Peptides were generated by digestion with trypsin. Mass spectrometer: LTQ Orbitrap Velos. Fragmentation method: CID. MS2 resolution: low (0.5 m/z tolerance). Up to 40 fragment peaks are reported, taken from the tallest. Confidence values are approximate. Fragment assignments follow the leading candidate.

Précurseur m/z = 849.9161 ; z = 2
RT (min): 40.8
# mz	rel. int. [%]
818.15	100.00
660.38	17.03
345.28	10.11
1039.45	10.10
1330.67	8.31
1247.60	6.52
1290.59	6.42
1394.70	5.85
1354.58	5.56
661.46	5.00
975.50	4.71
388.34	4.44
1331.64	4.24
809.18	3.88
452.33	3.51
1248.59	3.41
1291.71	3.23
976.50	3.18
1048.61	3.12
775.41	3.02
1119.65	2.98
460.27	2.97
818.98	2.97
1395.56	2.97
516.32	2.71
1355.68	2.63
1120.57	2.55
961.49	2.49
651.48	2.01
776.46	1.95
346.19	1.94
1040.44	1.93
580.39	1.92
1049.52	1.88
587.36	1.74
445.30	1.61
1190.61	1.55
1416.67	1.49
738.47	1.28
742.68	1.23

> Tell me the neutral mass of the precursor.
1697.818 Da, calculated as (m/z − 1.00728) × 2.

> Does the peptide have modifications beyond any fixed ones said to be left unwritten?
The answer is yes: an iTRAQ 8-plex tag on the N-terminus and oxidation on M1.

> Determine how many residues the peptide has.
14 residues.

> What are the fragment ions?
345.28 y3 +GLR
460.27 y4 +D
660.38 y6 +AE
775.41 y7 +D
388.34 y7 2+
961.49 y9 +SV
1048.61 y10 +S
1119.65 y11 +A
1247.60 y13 +GA
452.33 b1 +[+304.2054]-M[+15.9949]
580.39 b3 +GA
651.48 b4 +A
738.47 b5 +S
1039.45 b8 +SVD
1354.58 b11 +AED
661.46 y6 iso1
776.46 y7 iso1
1040.44 b8 iso1
1049.52 y10 iso1
1120.57 y11 iso1
1248.59 y13 iso1
1355.68 b11 iso1

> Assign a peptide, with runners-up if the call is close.
1) [+304.2054]-M[+15.9949]GAASSVDAEDGLR	almost certain